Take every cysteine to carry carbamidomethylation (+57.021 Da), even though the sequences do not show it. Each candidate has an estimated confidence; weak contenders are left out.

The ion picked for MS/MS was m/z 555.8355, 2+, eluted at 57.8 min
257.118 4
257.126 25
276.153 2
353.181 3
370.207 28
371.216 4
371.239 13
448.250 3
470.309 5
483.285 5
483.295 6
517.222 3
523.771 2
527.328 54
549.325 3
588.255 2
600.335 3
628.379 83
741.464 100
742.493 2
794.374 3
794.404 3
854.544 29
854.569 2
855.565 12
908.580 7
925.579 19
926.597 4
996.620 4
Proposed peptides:
1. NAALITGVPVR - 99%
Formula: C49H87N15O14
Calculated monoisotopic mass: 1109.6557 Da
Precursor error: +0.7 ppm
Explained intensity: 85%
Observed mass: 1109.656 Da
Order not fixed by the main ion series: P9-R11
Peaks accounted for: 257.126 b3 | 353.181 b4-NH3 | 370.207 b4 | 371.239 y3 | 470.309 y4 | 483.295 b5 | 527.328 y5 | 628.379 y6 | 741.464 y7 | 854.544 y8 | 925.579 y9 | 996.620 y10

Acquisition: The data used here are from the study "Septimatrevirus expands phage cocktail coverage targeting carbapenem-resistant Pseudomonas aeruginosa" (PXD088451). Proteolysis was carried out with trypsin. For these measurements the instrument was timsTOF HT.